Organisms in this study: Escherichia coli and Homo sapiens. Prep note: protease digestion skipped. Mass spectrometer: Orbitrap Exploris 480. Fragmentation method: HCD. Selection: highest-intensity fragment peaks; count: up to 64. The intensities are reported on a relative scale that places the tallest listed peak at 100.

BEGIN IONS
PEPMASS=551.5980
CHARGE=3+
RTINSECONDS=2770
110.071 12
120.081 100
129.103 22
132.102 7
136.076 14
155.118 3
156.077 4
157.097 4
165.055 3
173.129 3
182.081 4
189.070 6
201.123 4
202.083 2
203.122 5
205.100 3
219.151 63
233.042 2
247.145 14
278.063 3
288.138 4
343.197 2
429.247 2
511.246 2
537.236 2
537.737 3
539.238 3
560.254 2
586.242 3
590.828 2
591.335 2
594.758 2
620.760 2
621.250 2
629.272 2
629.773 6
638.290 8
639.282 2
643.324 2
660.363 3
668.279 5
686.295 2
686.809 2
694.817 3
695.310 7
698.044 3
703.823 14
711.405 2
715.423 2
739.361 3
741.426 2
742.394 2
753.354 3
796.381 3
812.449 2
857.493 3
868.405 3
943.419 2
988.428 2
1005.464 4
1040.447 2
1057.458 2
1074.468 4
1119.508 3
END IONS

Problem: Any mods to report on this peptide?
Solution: No modifications to list.

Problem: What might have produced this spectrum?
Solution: {"FVMGVNHEKYDNSL": "99%"}

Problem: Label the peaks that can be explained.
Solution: 110.071 (Imm-H); 120.081 (Imm-F); 129.103 (int GV-28); 132.102 (y1); 136.076 (Imm-Y); 157.097 (int GV); 189.070 (int MG); 201.123 (y2-18); 202.083 (int NS); 219.151 (a2); 247.145 (b2); 288.138 (int VMG); 560.254 (y9(2+)); 694.817 (y12-18(2+)); 695.310 (y12-17(2+)); 703.823 (y12(2+)); 739.361 (y6); 753.354 (y13(2+)); 868.405 (y7); 988.428 (y8-17); 1005.464 (y8); 1119.508 (y9)

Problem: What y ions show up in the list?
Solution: y1, y6, y7, y8, y9, y12 and y13.

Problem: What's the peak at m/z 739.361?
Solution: m/z 739.361 represents y6, namely the last 6 residues (KYDNSL), charge 1+.

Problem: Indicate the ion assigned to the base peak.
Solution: The peak at m/z 120.081 comes from Imm-F, that is, the immonium ion of phenylalanine.

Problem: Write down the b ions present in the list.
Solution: b2.